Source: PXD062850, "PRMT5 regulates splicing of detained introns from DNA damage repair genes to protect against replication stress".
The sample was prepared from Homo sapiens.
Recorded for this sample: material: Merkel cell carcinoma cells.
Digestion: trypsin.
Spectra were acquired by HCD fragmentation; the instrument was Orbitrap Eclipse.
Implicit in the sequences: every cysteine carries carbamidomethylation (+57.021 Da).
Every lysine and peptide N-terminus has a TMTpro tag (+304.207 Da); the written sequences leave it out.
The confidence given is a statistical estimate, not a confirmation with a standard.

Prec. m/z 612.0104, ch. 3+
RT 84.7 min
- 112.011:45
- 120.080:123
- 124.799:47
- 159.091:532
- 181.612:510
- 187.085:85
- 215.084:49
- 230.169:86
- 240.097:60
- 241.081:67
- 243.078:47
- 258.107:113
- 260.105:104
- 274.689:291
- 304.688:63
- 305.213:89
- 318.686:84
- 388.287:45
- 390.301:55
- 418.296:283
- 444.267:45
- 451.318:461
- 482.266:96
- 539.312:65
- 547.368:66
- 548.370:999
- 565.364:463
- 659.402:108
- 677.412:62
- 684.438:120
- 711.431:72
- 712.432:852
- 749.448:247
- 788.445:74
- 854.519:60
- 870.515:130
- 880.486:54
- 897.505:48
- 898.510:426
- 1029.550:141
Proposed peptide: LFFWMQEPK
Probability: 99%
Formula: C77[13C]14H134N14[15N]4O19S | Monoisotopic mass: 1833.0144 Da | Explained intensity: 74% | Source protein: Proteasomal ubiquitin receptor ADRM1 (ADRM1, Q16186) | Protein positions: 105-113 | Residues the ladder does not order: none
Fragment assignments:
- 120.080: imm F
- 159.091: imm W
- 240.097: internal QE-H2O
- 258.107: internal QE
- 260.105: internal MQ
- 274.689: y2(2+)
- 305.213: tag ion
- 390.301: a1
- 418.296: b1
- 451.318: y1
- 548.370: y2
- 565.364: b2
- 659.402: y3-H2O
- 677.412: y3
- 684.438: a3
- 712.432: b3
- 788.445: y4-NH3
- 870.515: a4
- 898.510: b4
- 1029.550: b5